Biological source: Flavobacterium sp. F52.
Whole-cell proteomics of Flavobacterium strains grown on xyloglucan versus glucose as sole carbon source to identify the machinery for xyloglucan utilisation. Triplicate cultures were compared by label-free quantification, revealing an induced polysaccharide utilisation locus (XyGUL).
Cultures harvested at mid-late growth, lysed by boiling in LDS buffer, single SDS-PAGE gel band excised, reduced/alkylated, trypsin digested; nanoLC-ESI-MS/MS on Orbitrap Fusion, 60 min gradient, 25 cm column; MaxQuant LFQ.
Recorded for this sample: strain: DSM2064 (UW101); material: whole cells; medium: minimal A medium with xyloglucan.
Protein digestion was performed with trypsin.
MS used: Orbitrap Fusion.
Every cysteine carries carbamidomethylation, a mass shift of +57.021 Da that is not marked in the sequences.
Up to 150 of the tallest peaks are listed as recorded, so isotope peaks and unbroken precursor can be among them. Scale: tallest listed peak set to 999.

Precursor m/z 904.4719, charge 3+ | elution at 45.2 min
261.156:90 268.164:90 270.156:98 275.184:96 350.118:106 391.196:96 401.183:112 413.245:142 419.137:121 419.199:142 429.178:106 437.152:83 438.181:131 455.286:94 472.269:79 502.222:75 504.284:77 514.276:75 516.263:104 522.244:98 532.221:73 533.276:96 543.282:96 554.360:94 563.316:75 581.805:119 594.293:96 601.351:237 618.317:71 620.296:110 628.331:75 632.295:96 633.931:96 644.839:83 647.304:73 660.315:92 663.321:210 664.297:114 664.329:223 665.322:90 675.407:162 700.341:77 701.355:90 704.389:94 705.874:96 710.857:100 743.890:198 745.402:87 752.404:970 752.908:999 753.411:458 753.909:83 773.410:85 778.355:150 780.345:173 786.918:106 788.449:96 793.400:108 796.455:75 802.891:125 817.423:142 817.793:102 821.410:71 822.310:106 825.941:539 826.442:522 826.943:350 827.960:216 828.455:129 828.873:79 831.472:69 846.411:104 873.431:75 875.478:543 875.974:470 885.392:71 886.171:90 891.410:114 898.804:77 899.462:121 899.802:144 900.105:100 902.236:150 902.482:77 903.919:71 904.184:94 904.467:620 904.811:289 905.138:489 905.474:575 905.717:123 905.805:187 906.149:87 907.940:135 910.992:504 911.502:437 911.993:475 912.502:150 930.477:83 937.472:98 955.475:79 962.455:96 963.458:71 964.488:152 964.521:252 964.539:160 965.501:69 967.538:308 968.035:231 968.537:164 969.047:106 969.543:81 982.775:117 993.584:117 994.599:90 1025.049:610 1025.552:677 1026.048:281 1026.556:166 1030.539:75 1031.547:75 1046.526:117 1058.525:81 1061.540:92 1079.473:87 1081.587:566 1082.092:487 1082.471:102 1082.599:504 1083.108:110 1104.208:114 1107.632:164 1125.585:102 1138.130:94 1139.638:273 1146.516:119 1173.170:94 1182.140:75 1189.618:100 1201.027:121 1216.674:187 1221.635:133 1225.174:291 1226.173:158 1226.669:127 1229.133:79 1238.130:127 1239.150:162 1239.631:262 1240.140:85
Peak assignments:
ion	m/z
y15²⁺ iso1	752.908
y15²⁺	752.404
y20²⁺ iso1	1025.552
parent³⁺	904.467
y20²⁺	1025.049
y21²⁺	1081.587
y17²⁺	875.478
y16²⁺	825.941
y16²⁺ iso1	826.442
y18²⁺	910.992
y21²⁺ iso2	1082.599
y21²⁺ iso1	1082.092
y17²⁺ iso1	875.974
y15²⁺ iso2	753.411
y16²⁺ iso2	826.943
y19²⁺	967.538
y24²⁺	1225.174
y20²⁺ iso2	1026.048
y19²⁺ iso1	968.035
b6	663.321
y15-NH3²⁺	743.890
y24-NH3²⁺	1216.674
y20²⁺ iso3	1026.556
y19²⁺ iso2	968.537
y11	1107.632
b7	778.355
y16-NH3²⁺	817.423
b4-H2O	419.137
y9	993.584
y21²⁺ iso3	1083.108
b3	350.118
b9	962.455
int LLDL	455.286
y22²⁺	1138.130
b10	1061.540
int GPL	268.164
b4	437.152
y15²⁺ iso3	753.909
parent-NH3³⁺	898.804
y18-NH3²⁺	902.482
b8-H2O	873.431
b5-H2O	532.221
b9 iso1	963.458
Peptide matches:
1. MMSSLLDLAVFPGNQGGPLMHIIAAK (confidence 0.90)
PTMs: none; Formula: C121H199N31O33S3; Calculated monoisotopic mass: 2710.4009 Da; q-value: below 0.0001